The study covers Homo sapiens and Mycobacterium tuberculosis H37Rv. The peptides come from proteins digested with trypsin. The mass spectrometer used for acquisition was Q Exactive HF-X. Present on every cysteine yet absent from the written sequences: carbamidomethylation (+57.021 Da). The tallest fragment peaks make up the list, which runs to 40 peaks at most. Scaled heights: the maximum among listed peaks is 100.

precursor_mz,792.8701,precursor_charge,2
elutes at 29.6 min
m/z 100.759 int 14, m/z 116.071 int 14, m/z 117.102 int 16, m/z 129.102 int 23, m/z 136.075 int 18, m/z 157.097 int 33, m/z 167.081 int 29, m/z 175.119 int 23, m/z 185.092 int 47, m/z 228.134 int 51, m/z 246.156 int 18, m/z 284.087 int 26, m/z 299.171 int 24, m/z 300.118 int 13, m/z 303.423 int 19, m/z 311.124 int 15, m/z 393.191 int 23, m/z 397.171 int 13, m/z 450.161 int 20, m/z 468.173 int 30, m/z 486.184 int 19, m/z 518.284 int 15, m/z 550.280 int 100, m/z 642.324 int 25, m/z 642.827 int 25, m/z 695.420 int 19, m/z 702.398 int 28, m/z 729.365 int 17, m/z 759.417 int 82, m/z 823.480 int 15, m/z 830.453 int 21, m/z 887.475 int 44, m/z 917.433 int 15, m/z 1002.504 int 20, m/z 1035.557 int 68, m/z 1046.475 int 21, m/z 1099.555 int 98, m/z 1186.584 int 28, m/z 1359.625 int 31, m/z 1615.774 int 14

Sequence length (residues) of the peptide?
16 amino acid residues.

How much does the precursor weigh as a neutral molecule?
1583.726 Da, i.e. (m/z − 1.00728) × 2.

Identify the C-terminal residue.
Arginine, R.

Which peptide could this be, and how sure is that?
1) EGDPSPDGAGPLVM[Oxidation]AR | high, 99%

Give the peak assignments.
550.280: y11²⁺, 1099.555: y11, 759.417: y7, 1035.557: y11-CH4SO, 185.092: int(PS), 887.475: y9, 157.097: int(PS-CO), 468.173: b5-H2O, 167.081: int(PS-H2O), 1186.584: y12, 702.398: y6, 284.087: b3-H2O, 642.827: y13²⁺ M+1, 642.324: y13²⁺, 175.119: y1, 393.191: y3, 830.453: y8, 1002.504: y10, 486.184: b5, 695.420: y7-CH4SO, 246.156: y2, 823.480: y9-CH4SO, 518.284: y11-CH4SO²⁺, 397.171: int(DPSP), 300.118: int(DPS)